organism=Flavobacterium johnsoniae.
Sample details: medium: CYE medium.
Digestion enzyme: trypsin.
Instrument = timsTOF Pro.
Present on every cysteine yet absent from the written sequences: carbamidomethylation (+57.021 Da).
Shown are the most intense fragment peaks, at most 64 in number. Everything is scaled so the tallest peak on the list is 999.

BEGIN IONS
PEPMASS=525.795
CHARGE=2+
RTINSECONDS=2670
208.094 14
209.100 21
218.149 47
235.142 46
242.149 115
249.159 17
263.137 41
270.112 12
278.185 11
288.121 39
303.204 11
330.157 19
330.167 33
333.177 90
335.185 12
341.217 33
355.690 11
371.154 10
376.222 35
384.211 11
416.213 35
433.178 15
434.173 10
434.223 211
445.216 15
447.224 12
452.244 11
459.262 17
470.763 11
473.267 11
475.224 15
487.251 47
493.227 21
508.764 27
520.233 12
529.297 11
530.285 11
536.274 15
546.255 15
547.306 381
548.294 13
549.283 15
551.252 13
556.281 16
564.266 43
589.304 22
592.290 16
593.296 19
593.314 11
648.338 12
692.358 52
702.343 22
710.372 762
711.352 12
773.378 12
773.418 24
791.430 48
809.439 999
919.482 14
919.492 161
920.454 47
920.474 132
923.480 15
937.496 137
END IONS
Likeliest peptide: LQVYLTDAK, 0.99
PTMs: none
Theoretical neutral mass: 1049.5757 Da
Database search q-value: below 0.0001
Species: Flavobacterium johnsoniae
Neutral mass: 1049.575 Da
Ions assigned: 209.100 is y4-NH3^2, 218.149 is y2, 235.142 is VY-CO internal, 242.149 is b2, 263.137 is VY internal, 288.121 is TDA internal, 330.167 is LTD internal, 333.177 is y3, 341.217 is b3, 355.690 is y6^2, 376.222 is VYL internal, 416.213 is y4-H2O, 434.223 is y4, 487.251 is b4-NH3, 493.227 is YLTD internal, 529.297 is y5-H2O, 530.285 is y5-NH3, 547.306 is y5, 692.358 is y6-H2O, 710.372 is y6, 791.430 is y7-H2O, 809.439 is y7, 919.492 is y8-H2O, 920.474 is y8-NH3, 937.496 is y8